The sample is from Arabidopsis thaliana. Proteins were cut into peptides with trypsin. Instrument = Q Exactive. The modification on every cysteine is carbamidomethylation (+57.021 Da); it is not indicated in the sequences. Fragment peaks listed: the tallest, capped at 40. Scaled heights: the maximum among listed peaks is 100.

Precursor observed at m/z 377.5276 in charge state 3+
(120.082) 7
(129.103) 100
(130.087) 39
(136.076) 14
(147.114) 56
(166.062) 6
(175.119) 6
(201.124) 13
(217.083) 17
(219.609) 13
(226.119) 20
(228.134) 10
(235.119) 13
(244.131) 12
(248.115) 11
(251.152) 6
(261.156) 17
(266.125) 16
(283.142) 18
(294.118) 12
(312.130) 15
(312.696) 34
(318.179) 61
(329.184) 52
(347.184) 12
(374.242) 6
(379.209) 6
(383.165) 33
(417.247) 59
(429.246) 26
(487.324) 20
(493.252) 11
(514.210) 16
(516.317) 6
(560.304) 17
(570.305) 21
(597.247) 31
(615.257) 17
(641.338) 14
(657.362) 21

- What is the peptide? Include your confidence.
  SSHAMTVVGNK 0.99

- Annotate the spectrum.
  - 129.10: y1-H2O
- 318.18: y3
- 417.25: y4
- 147.11: y1
- 130.09: y1-NH3
- 383.17: b4
- 597.25: b6-H2O
- 615.26: b6
- 261.16: y2
- 514.21: b5
- 312.13: b3
- 201.12: internal TV
- 244.13: y2-NH3
- 294.12: b3-H2O
- 516.32: y5

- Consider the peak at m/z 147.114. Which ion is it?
  The peak at m/z 147.114 is y1: the last residue (K), charge 1+.

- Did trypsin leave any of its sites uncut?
  No site was missed.